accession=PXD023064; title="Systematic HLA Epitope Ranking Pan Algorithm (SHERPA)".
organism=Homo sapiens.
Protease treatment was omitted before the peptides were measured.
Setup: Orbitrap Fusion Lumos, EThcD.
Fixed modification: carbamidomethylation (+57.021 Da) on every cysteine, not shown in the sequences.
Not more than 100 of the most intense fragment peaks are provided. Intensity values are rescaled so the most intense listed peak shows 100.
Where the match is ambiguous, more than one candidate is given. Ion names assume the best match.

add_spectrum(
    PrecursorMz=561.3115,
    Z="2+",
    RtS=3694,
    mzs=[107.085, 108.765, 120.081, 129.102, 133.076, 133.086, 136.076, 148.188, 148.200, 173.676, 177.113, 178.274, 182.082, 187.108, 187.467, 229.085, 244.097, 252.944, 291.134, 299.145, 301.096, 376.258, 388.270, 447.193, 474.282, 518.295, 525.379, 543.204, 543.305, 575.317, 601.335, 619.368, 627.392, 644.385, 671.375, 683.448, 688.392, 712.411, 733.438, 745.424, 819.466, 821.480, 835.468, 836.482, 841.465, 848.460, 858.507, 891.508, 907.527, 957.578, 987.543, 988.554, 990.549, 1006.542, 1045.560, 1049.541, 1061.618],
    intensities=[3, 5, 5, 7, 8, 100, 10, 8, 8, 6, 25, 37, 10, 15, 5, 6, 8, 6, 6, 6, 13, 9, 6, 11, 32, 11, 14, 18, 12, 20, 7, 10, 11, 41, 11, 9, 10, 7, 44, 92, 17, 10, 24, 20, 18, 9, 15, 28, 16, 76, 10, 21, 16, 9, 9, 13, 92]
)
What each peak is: y1 +Y (182.082), y8 (836.482), y9 +A (907.527), z7 (733.438), z9 +AS (891.508), b7 (671.375), c5 (518.295), c6 +G (575.317), c8 +LG (745.424), c9 +L (858.507), c10 +V (957.578), y8-NH3 (819.466), z8+H (821.480), a2 (187.108), imm(Y) (136.076)
Sequences that fit:
#1 DVASKGLGLVY (prob. 99%)
Modified residues: none; Error: -3.9 ppm; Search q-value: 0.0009; Protein match: Proteasome adapter and scaffold protein ECM29 (ECPAS, Q5VYK3); Protein positions: 1003-1013; Protein's organism: Homo sapiens; Precursor neutral mass: 1120.608 Da; Order taken from the database: D1-V2